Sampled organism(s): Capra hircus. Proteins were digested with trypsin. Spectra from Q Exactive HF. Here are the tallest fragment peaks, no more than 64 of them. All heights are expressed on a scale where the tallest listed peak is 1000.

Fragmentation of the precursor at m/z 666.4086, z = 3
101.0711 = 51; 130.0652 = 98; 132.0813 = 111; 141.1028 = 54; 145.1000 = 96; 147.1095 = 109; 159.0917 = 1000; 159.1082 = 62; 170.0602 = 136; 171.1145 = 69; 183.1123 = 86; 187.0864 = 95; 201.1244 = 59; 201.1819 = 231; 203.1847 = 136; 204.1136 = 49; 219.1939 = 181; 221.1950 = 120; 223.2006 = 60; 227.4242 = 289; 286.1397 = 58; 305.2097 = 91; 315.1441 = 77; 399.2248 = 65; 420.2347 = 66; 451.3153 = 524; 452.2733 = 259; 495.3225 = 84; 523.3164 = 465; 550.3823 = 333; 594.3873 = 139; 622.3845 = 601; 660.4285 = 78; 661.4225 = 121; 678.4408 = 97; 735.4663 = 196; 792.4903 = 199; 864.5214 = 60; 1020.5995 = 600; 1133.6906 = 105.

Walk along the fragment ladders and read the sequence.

For the precursor at m/z 666.4086 in charge state 3+, the neutral mass is 1996.204 Da.

We read the y series from the C-terminus, starting from water plus a proton (19.018):
y1 451.3153: +432.2975 = K(+304.21)
y2 550.3823: +99.0670 = V
y3 678.4408: +128.0585 = Q
y4 864.5214: +186.0806 = W
MH+ minus the last y ion: 1132.69 = a gap of unknown composition

b series from the N-terminal end, starting value H+ (1.007):
b1 452.2733: +451.2660 = F with the terminal +304.21
b2 523.3164: +71.0431 = A
b3 622.3845: +99.0681 = V
b4 735.4663: +113.0818 = L/I
b5 792.4903: +57.0240 = G
b7 1020.5995: +228.1092 = possibly D + L/I, or E + V, or M + P
b8 1133.6906: +113.0911 = L/I

That gives (+304.21)-FAVLG<228.1092>LWQVK(+304.21); these steps do not settle the rest. Each L may be isoleucine.

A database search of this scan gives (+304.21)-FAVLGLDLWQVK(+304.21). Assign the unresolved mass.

- LD: calculated 228.111, observed 228.1092
Peptide mass: 1996.197 Da (calculated).

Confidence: 0.99
Peak identities: 159.09 [imm W] | 622.38 [b3+] | 1020.60 [b7+] | 451.32 [y1+] | 523.32 [b2+] | 550.38 [y2+] | 452.27 [b1+] | 792.49 [b5+] | 735.47 [b4+] | 594.39 [a3+] | 661.42 [y3-NH3+] | 1133.69 [b8+] | 678.44 [y3+] | 305.21 [whole tag] | 495.32 [a2+] | 660.43 [y3-H2O+] | 315.14 [int. WQ] | 399.22 [int. LGLD] | 864.52 [y4+] | 286.14 [int. GLD] | 101.07 [imm Q]